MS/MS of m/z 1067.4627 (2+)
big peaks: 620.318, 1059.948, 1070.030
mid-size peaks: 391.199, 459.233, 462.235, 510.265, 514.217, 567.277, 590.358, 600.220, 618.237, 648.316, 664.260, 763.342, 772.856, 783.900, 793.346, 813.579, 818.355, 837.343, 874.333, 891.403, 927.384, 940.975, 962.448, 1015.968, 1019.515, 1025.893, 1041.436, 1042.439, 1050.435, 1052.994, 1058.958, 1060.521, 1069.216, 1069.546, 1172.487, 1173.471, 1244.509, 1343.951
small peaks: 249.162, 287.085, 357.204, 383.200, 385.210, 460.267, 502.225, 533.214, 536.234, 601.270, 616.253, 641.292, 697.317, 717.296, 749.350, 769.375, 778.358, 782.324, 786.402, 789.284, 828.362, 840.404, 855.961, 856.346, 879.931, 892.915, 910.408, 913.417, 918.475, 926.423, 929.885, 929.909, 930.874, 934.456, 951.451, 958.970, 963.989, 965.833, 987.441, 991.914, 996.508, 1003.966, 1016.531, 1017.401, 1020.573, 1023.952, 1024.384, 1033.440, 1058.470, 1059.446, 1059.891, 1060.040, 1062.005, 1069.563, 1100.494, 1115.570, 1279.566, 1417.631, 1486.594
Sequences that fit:
- YLNAWDQAMNAC(cam)EEQYK [99%]
Elemental formula: C92H132N24O31S2
Calculated mass: 2132.8932 Da
Mass error: +8.3 ppm
Backbone bonds with an ion: 10 of 16
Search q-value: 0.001
Source protein: Alpha-amylase/branching enzyme C-terminal all beta domain-containing protein (XAT740_LOCUS55371, A0A816EZV1)
Residues: 163-179
Precursor neutral mass: 2132.911 Da
Fragment matches:
a2 249.162
b3 391.199
b4 462.235
y4 567.277
a5 620.318
b5 648.316
b6 763.342
y6 856.346
b7 891.403
y7 927.384
b8 962.448
y8 1041.436
y9 1172.487
y12 1486.594

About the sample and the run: The sample is from Adineta vaga. Sample conditions: material: whole animal soluble protein extract. Protease: trypsin. Data acquired on timsTOF Pro.